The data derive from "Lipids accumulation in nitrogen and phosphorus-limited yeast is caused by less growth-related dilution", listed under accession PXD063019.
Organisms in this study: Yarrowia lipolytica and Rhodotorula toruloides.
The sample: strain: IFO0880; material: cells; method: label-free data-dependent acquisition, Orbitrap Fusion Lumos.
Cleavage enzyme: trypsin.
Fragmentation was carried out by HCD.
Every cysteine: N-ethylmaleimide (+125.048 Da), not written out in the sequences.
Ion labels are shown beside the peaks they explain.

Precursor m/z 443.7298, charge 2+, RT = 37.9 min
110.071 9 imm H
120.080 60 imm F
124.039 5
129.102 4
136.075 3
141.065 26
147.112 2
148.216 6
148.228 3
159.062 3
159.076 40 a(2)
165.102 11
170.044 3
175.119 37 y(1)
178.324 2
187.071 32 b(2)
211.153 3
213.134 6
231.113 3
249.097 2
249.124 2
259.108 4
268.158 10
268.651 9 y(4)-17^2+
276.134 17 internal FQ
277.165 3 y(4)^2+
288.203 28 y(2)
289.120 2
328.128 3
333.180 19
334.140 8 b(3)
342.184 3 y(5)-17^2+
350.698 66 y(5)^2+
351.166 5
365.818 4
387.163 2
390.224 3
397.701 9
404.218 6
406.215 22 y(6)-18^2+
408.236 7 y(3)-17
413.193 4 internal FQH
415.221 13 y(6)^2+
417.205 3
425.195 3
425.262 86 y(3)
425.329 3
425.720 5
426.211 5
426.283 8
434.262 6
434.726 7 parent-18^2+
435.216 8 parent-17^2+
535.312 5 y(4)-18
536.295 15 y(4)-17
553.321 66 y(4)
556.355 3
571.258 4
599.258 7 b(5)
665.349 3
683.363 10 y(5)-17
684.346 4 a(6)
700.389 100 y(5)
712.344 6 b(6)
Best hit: GEFQHLR
Est. probability: 99%
Modified residues: none | Molecular formula: C39H59N13O11 | Calculated mass: 885.4457 Da | Precursor mass error: -0.7 ppm | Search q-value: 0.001 | Measured neutral mass: 885.445 Da | Order not fixed by the main ion series: none